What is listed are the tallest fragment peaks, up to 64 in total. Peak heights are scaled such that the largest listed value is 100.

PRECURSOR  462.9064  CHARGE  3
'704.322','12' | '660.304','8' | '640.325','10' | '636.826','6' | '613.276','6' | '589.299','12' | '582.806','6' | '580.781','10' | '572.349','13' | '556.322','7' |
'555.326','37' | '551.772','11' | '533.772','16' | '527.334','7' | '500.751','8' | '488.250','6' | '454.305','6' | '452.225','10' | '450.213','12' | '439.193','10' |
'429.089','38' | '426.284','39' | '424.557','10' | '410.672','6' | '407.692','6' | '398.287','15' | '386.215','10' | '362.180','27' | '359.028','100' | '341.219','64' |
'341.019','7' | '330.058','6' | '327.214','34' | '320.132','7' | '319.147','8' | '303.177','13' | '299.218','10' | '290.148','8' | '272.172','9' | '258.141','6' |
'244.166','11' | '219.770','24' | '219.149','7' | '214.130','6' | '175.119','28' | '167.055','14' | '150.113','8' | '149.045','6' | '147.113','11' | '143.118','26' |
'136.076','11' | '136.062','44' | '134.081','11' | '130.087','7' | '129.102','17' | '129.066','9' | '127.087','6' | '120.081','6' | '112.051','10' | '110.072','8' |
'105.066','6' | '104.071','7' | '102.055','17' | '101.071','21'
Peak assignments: y1 +K = 147.113, y2 +P = 244.166, y3 +P = 341.219, y4 +M(ox) = 488.250, y5 +T = 589.299, y6 +D = 704.322, b1 +(cam)-R = 214.130, b2 +I = 327.214, b3 +V = 426.284, b4 +E = 555.326, y1-H2O = 129.102, y1-NH3 = 130.087, y6-CH4SO = 640.325, y7-H2O++ = 407.692, a2 = 299.218, a3 = 398.287, Q immonium = 101.071, E immonium = 102.055
Candidates:
1. (cam)-RIVEQDTM(ox)PPK [highly likely, 85%]
Formula: C58H99N17O20S
Calculated monoisotopic mass: 1385.6973 Da
Backbone bonds with an ion: 10 of 10
Observed mass: 1385.697 Da
Stretches of unproven order: none

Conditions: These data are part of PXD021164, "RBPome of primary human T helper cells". The biological material was derived from Homo sapiens. The sample: material: induced regulatory CD4+ T cells; treatment: UV crosslinking; extract: oligo-dT RNA interactome capture eluate, RNase treated. The sample was digested using trypsin. The spectra come from Q Exactive HF, and fragmentation was by HCD.